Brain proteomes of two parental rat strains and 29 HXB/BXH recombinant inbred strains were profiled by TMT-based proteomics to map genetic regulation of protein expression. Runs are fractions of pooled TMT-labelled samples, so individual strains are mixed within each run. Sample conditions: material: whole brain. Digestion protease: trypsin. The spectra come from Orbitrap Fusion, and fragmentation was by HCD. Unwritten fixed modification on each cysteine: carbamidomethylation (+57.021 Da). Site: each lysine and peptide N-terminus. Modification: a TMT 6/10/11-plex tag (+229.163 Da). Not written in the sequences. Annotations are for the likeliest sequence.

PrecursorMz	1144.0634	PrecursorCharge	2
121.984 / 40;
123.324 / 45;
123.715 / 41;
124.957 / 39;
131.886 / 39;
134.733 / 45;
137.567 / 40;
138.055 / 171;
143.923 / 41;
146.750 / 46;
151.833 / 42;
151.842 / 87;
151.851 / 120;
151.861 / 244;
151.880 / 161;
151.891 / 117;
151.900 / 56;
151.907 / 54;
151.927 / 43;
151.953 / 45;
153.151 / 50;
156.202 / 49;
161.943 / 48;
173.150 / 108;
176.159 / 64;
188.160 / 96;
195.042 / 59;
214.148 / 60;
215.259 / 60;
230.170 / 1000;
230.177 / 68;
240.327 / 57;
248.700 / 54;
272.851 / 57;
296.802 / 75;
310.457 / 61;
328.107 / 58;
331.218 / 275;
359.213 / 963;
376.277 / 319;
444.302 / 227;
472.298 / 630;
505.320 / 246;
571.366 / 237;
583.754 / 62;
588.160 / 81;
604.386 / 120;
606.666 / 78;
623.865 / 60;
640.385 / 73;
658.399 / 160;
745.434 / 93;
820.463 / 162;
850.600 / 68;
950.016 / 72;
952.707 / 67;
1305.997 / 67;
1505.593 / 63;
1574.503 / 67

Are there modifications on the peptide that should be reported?
Modifications to report: none.

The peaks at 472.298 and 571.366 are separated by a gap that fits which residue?
They sit 99.068 apart, and that matches valine (V) (residue mass 99.068).

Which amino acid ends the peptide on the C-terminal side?
Lysine, K.

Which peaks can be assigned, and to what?
intact tag (230.170); a(1) (331.218); b(1) (359.213); y(1) (376.277); a(2) (444.302); b(2) (472.298); y(2) (505.320); b(3) (571.366); y(3) (604.386); b(4)-H2O (640.385); b(4) (658.399); b(5) (745.434); y(5) (820.463)

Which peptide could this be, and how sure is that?
#1 ELVSSSSSGSDSDSEVEK | 99%

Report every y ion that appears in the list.
y1, y2, y3 and y5.

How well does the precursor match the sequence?
m/z calculated: 1144.0631. Resulting error: +0.3 ppm.

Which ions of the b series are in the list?
b1, b2, b3, b4 and b5.

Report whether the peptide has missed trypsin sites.
Zero missed sites.